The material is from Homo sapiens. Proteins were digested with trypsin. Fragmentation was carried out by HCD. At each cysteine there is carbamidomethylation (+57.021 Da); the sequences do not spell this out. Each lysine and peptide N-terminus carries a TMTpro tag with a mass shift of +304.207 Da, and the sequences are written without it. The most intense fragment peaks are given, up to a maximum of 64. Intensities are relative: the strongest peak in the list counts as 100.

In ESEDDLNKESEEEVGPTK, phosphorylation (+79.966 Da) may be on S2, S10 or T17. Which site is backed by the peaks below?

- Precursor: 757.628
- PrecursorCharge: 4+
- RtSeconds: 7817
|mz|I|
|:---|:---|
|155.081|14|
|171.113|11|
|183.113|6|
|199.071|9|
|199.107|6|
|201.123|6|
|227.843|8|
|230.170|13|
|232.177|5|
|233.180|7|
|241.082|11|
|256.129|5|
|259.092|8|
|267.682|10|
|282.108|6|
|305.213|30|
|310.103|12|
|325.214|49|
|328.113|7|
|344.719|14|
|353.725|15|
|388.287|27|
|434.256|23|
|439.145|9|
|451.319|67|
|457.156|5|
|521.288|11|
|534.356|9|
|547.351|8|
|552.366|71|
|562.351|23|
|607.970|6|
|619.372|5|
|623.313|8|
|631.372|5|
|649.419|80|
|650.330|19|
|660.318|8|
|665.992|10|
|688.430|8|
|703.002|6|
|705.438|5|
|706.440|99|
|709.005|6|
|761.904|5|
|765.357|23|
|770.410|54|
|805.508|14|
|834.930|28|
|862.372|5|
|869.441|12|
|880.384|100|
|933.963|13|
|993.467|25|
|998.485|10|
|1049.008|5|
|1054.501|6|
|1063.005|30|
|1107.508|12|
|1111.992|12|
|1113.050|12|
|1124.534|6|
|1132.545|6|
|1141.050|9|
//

Modified at S10: ESEDDLNKES[Phospho]EEEVGPTK. Localization to S10 is in line with y2 at 552.366, y3 at 649.419 and y4 at 706.440; localization to T17 is not. It is S10, and not S2, that fits b8++ at 770.410, b9++ at 834.930 and b5 at 880.384.

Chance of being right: 99%
Peak annotations: 451.32 y1 | 552.37 y2 | 649.42 y3 | 325.21 y3++ | 706.44 y4 | 353.73 y4++ | 805.51 y5 | 434.26 b1 | 521.29 b2 | 650.33 b3 | 765.36 b4 | 880.38 b5 | 993.47 b6 | 1107.51 b7 | 770.41 b8++ | 834.93 b9++ | 1111.99 b13++ | 534.36 y2-H2O | 267.68 y2-H2O++ | 688.43 y4-H2O | 344.72 y4-H2O++ | 862.37 b5-H2O | 869.44 b10-H3PO4++ | 933.96 b11-H3PO4++ | 998.49 b12-H3PO4++ | 1063.01 b13-H3PO4++ | 1141.05 b15-H3PO4++ | 155.08 internal GP | 171.11 internal PT-CO | 199.11 internal PT | 241.08 internal EE-H2O | 256.13 internal GPT | 259.09 internal EE | 547.35 internal NK | 562.35 internal KE | 305.21 tag ion